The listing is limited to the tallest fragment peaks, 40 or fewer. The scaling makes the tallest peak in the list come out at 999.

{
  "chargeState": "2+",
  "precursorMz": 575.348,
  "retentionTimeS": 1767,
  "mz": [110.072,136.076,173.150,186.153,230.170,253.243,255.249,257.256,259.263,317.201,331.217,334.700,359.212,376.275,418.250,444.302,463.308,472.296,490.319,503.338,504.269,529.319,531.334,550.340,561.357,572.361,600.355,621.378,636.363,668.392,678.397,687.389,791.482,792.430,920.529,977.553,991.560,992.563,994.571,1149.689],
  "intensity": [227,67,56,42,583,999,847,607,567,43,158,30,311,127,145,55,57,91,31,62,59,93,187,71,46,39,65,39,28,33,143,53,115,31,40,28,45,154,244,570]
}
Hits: {"(tmt)-EIGASSK(tmt)": 0.99}
Mods: a TMT 6/10/11-plex tag on the N-terminus and a TMT 6/10/11-plex tag on K7
Chemical formula: C44[13C]8H90N10[15N]2O16
Calculated mass: 1148.6807 Da
Share of listed intensity explained: 36%
Cleavages seen: 6 of 6
Precursor neutral mass: 1148.681 Da
Assignments:
  376.275 y1
  463.308 y2
  550.340 y3
  621.378 y4
  678.397 y5
  791.482 y6
  359.212 b1
  472.296 b2
  529.319 b3
  600.355 b4
  687.389 b5
  331.217 a1
  444.302 a2
  572.361 a4
  1149.689 precursor
  230.170 tag ion

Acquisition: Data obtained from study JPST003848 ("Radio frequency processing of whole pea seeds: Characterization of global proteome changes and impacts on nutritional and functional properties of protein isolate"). This sample is of Lathyrus oleraceus subsp. oleraceus origin. Peptides were generated by digestion with trypsin. The instrument used was Q Exactive.